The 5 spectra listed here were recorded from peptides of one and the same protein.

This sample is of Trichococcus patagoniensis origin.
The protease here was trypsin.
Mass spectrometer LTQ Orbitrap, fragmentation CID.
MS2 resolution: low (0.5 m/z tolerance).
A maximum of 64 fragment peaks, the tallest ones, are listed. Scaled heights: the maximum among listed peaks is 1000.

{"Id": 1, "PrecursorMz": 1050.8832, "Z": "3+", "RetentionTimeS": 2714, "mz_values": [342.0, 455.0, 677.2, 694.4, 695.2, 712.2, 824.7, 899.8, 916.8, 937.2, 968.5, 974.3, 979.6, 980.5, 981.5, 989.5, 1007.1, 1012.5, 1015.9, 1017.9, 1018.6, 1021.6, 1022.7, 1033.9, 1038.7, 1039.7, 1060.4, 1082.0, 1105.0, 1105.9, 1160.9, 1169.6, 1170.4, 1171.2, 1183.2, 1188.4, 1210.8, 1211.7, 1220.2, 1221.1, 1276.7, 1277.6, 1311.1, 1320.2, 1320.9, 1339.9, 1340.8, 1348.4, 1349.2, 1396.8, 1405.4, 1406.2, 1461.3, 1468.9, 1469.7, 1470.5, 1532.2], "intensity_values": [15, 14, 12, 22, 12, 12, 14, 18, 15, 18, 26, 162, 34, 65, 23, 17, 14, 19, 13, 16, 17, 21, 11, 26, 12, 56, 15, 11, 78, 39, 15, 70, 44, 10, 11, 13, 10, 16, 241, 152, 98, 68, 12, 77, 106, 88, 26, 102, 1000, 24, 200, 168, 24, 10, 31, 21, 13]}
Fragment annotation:
- y27-NH3(3+) or y27-H2O(3+), 974.3
- y20(2+), 1105.0
- y21(2+), 1169.6
- y22(2+), 1220.2
- y23(2+), 1276.7
- y24(2+), 1320.2
- y25-H2O(2+), 1339.9
- y25(2+), 1348.4
- y26(2+), 1405.4
- y27(2+), 1469.7
Best candidate: VNQIGSLTETFEAIEMAKKAGYTAVVSHR
Chance of being right: 99%

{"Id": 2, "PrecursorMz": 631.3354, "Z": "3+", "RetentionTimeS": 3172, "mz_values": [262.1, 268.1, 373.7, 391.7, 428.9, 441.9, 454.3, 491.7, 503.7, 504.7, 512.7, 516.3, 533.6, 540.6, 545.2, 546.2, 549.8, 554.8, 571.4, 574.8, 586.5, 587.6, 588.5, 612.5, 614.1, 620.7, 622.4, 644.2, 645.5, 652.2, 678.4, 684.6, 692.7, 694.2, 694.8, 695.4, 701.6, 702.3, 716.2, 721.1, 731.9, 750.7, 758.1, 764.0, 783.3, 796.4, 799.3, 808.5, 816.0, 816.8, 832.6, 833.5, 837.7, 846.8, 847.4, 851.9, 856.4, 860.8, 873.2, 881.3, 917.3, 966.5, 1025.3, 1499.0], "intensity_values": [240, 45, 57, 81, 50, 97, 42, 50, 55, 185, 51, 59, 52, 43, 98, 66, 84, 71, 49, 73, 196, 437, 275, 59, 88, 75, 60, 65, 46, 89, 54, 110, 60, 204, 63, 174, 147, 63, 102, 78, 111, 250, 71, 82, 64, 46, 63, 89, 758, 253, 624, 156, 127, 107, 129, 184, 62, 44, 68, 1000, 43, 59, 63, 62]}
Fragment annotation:
- y2, 262.1
- y5-H2O, 571.4
- y10(2+), 586.5
- b10(2+) or y15(3+), 587.6
- b11(2+), 652.2
- y12(2+), 694.2
- y13(2+), 750.7
- b14(2+), 816.0
- y14(2+), 832.6
- y7-H2O, 856.4
- y15(2+), 881.3
Best candidate: MPYITDILAREVLDSR
Chance of being right: 90%

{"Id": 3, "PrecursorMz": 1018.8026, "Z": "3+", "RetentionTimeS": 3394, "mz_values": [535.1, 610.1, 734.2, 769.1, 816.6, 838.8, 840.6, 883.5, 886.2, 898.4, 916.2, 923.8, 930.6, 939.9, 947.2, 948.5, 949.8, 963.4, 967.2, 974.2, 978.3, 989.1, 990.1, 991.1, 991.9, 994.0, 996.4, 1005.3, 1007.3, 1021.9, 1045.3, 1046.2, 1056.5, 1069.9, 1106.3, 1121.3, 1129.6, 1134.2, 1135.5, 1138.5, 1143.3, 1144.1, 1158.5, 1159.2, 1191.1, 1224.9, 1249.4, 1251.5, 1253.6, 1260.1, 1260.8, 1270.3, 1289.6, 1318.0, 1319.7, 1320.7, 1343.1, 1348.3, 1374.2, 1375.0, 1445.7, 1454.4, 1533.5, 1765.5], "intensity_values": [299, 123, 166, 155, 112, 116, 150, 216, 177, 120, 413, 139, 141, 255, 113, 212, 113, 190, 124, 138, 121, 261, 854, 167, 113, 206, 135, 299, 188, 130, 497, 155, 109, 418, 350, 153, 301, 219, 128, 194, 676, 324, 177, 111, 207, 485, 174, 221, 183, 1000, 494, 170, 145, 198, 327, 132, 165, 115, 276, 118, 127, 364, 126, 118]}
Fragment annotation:
- y4, 535.1
- b7, 734.2
- y6, 769.1
- y13(2+), 816.6
- b17(2+), 883.5
- y7, 916.2
- b18-H2O(2+), 939.9
- b19-H2O(2+) or y16(2+), 996.4
- b19(2+), 1005.3
- b10, 1007.3
- y8, 1045.3
- b20(2+), 1069.9
- b21(2+), 1143.3
- y9, 1158.5
- b22(2+), 1224.9
- b23-H2O(2+), 1251.5
- b23(2+), 1260.1
- y10, 1289.6
- b24(2+), 1318.0
- b26-H2O(2+), 1445.7
- b26(2+), 1454.4
- y12, 1533.5
- b17, 1765.5
Best candidate: GVYDLADSGEGEKTVDEMIEFYADLC(cam)K
Chance of being right: 99%

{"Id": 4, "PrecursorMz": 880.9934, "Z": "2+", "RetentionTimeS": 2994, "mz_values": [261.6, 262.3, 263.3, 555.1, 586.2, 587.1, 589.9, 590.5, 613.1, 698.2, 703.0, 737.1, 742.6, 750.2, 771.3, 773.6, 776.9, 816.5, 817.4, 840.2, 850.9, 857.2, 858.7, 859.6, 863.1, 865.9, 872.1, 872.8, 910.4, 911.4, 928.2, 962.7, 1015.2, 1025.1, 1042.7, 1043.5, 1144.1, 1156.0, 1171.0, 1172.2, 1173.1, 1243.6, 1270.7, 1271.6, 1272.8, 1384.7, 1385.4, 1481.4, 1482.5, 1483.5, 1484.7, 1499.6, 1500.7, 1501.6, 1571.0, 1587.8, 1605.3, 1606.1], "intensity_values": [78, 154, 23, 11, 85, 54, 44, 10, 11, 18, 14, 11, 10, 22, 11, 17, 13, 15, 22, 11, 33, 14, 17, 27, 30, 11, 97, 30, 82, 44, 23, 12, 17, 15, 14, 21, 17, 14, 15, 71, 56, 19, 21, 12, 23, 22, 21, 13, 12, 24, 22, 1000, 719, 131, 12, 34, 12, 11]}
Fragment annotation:
- y2, 262.3
- y10(2+), 586.2
- b5, 589.9
- b13(2+), 750.2
- precursor-H2O(2+), 872.1
- b9, 1043.5
- b12, 1384.7
- y13-NH3, 1483.5
- b13, 1499.6
- y13, 1500.7
- y13 13C, 1501.6
Best candidate: PYITDILAREVLDSR
Chance of being right: 99%

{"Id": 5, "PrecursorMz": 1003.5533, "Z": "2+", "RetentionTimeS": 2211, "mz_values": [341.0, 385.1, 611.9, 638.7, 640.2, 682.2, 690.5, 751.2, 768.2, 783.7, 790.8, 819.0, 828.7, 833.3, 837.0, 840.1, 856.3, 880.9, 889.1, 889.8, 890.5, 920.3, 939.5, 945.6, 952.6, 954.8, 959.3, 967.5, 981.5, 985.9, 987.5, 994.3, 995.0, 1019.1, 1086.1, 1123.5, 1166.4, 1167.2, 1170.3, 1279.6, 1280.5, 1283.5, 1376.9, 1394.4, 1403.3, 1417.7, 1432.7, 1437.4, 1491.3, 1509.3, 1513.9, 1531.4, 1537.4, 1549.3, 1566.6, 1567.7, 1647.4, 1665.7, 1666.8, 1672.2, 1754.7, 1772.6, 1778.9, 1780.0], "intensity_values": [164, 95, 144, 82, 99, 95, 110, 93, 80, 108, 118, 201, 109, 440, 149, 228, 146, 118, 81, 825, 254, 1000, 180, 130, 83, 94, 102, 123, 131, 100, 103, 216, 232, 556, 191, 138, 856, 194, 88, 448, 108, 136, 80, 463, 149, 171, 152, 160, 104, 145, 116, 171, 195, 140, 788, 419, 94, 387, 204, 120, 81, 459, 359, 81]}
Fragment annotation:
- b3, 341.0
- b6, 611.9
- y11(2+), 640.2
- y14(2+), 783.7
- y7, 819.0
- y15(2+), 833.3
- b8, 840.1
- y16(2+), 889.8
- y8, 920.3
- a9, 959.3
- b9, 987.5
- precursor-H2O(2+), 994.3
- y10, 1166.4
- b11-NH3, 1170.3
- y11, 1279.6
- y11 13C, 1280.5
- b12-H2O, 1283.5
- y12, 1394.4
- b14, 1531.4
- y14, 1566.6
- y14 13C, 1567.7
- y15, 1665.7
- y15 13C, 1666.8
- b16-H2O, 1754.7
- b16, 1772.6
- y16, 1778.9
- y16 13C, 1780.0
Best candidate: VQIVGDDLFVTNTEKLSK
Chance of being right: 99%

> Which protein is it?
Enolase (eno, A0A2T5IN80).

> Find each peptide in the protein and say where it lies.
MPYITDILAREVLDSR (1-16), PYITDILAREVLDSR (2-16), GVYDLADSGEGEKTVDEMIEFYADLCK (254-280), VQIVGDDLFVTNTEKLSK (310-327), VNQIGSLTETFEAIEMAKKAGYTAVVSHR (341-369).

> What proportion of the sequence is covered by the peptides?
Sequence coverage is 21% (90 of 432 residues).